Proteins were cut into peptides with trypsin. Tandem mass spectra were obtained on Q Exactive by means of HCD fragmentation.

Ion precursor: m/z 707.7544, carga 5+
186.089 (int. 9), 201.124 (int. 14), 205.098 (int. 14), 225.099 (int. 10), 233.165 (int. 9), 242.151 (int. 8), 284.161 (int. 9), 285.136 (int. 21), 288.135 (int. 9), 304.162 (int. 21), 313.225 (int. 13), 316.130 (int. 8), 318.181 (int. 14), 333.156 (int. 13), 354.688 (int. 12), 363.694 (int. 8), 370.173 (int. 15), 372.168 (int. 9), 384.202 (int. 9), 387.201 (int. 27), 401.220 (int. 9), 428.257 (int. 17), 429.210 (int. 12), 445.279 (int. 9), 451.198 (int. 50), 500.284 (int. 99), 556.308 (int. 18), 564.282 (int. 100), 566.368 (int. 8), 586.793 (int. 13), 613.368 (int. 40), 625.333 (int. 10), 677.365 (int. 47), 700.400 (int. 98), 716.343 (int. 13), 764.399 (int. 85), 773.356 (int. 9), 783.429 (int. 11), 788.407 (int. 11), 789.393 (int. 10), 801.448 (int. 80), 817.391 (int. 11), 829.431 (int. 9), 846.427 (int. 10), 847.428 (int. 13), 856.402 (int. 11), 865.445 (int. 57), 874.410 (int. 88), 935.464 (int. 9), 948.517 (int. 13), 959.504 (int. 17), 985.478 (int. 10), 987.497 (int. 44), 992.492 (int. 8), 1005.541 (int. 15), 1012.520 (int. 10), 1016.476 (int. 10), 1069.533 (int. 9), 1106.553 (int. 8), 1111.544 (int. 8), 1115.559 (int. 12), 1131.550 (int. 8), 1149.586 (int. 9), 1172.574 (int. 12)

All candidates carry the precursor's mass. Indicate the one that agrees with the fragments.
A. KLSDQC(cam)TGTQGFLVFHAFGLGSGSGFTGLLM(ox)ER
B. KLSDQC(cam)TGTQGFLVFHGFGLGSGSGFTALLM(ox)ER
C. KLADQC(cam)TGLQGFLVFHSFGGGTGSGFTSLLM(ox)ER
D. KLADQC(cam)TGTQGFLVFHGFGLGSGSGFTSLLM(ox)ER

Option C: KLADQC(cam)TGLQGFLVFHSFGGGTGSGFTSLLM(ox)ER. Matches (b and y ions) = 5 for A, 5 for B, 18 for C and 14 for D.

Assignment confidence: 0.99
Interpreted peaks: y2+ = 304.162; y3+ = 451.198; y4+ = 564.282; y5+ = 677.365; y6+ = 764.399; y7+ = 865.445; y8+ = 1012.520; y9+ = 1069.533; b3+ = 313.225; b4+ = 428.257; b5+ = 556.308; b6+ = 716.343; b7+ = 817.391; b8+ = 874.410; b9+ = 987.497; b10+ = 1115.559; b11+ = 1172.574; b11++ = 586.793; y3-CH4SO+ = 387.201; y4-CH4SO+ = 500.284; y5-CH4SO+ = 613.368; y6-CH4SO+ = 700.400; y7-CH4SO+ = 801.448; y7-H2O+ = 847.428; y8-CH4SO+ = 948.517; y9-CH4SO+ = 1005.541; y11-CH4SO+ = 1149.586; b8-H2O+ = 856.402; a7+ = 789.393; a9+ = 959.504; internal QG = 186.089; internal SL = 201.124; internal GF = 205.098; internal HS = 225.099; internal LQ = 242.151; internal FH = 285.136; internal GFL = 318.181; internal QGF = 333.156; internal FHS = 372.168; internal VFH = 384.202